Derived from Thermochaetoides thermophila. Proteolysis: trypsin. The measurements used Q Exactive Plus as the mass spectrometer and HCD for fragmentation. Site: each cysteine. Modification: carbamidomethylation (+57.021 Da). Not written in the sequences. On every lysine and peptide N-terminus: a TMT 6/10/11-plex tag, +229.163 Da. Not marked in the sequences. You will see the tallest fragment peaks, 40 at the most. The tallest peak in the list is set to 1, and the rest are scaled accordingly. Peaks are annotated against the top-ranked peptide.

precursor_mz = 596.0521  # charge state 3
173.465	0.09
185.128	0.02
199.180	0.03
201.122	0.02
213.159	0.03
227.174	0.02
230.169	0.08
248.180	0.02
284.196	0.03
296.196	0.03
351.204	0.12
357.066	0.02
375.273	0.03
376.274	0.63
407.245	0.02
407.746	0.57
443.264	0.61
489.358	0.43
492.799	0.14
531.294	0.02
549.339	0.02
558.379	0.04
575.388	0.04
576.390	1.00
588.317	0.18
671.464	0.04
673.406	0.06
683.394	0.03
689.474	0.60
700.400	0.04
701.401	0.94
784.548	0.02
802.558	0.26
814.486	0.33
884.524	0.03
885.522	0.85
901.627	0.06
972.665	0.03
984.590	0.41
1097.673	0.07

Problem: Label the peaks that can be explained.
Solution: 376.274 is y1 | 489.358 is y2 | 576.390 is y3 | 689.474 is y4 | 802.558 is y5 | 901.627 is y6 | 972.665 is y7 | 531.294 is b3 | 588.317 is b4 | 701.401 is b5 | 814.486 is b6 | 885.522 is b7 | 984.590 is b8 | 1097.673 is b9 | 558.379 is y3-H2O | 671.464 is y4-H2O | 784.548 is y5-H2O | 683.394 is b5-H2O | 673.406 is a5 | 185.128 is int(IA) | 199.180 is int(II-CO) | 201.122 is int(LS) | 213.159 is int(VL) | 227.174 is int(II) | 284.196 is int(GII) | 230.169 is cleaved tag

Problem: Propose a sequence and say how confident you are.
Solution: ATEGIIAVLLSLK
Match confidence: very high

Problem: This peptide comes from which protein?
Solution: Vacuolar protein sorting-associated protein 45 (CTHT_0023980, G0S539, Chaetomium thermophilum), residues 173 to 185.

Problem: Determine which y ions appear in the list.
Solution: y1, y2, y3, y4, y5, y6 and y7.